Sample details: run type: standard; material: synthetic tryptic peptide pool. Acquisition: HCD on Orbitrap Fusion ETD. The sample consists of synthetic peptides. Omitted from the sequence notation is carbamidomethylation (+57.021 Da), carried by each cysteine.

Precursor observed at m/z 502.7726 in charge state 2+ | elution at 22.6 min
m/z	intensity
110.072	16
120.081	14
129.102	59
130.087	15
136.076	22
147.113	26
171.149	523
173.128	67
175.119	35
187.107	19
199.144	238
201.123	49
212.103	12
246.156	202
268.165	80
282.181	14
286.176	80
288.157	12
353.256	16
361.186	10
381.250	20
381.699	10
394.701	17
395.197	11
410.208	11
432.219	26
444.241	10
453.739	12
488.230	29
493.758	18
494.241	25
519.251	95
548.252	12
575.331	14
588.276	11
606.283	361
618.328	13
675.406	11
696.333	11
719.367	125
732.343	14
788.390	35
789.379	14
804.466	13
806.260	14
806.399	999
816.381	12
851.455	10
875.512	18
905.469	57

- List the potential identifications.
  VVSLSSADAR
Confidence: 99%
Also possible: nothing close

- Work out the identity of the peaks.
  a2 (171.149), internal SL-CO (173.128), y1 (175.119), internal VS (187.107), b2 (199.144), internal SL (201.123), y2 (246.156), b3-H2O (268.165), b3 (286.176), internal SLS (288.157), y3 (361.186), b4-H2O (381.250), y8-H2O 2+ (394.701), y8-H2O 2+ isotope (395.197), y4 (432.219), y5 (519.251), y6-H2O (588.276), y6 (606.283), y7 (719.367), y8-H2O (788.390), y8-NH3 (789.379), y8 (806.399), y9 (905.469)

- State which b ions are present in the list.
  b2 and b3.

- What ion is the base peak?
  Assignment for m/z 806.399: y8, i.e. the last 8 residues (SLSSADAR), charge 1+.